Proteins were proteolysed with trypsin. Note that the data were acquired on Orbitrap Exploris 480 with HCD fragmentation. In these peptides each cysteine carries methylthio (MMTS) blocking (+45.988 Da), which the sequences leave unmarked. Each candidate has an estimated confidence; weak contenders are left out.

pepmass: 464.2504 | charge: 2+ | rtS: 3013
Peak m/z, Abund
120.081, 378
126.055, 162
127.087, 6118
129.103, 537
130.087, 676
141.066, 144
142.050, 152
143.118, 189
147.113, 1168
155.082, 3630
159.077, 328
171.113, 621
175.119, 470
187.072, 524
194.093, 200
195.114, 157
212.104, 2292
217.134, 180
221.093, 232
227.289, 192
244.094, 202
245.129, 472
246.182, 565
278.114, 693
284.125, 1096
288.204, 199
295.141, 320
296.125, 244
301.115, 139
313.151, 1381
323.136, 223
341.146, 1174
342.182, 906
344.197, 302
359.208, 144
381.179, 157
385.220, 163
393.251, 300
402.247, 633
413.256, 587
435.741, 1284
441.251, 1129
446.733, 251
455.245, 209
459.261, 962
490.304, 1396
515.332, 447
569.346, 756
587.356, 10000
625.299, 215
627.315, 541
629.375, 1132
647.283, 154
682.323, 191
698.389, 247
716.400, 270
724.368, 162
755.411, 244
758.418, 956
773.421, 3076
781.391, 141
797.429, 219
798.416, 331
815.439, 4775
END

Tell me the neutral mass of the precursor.
In daltons, 926.486, from (m/z − 1.00728) × 2.

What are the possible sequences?
GPGEPPFVK
Assignment confidence: 0.99

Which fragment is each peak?
587.356	y(5)+
127.087	a(2)+
155.082	b(2)+
773.421	y(7)+
212.104	b(3)+
490.304	y(4)+
313.151	a(4)+
435.741	y(8)++
341.146	b(4)+
147.113	y(1)+
441.251	internal PPFV
284.125	internal PGE
342.182	internal PPF
130.087	y(1)-NH3+
246.182	y(2)+
129.103	y(1)-H2O+
187.072	internal GE
245.129	internal PF
120.081	Imm-F
159.077	internal GE-CO
344.197	internal PFV
393.251	y(3)+
716.400	y(6)+
698.389	y(6)-H2O+
755.411	y(7)-H2O+
323.136	b(4)-H2O+
625.299	internal PGEPPF
455.245	precursor-H2O++
194.093	b(3)-H2O+
682.323	b(7)+
217.134	internal PF-CO
381.179	internal PGEP
195.114	internal PP
781.391	b(8)+

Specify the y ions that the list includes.
y1, y2, y3, y4, y5, y6, y7 and y8.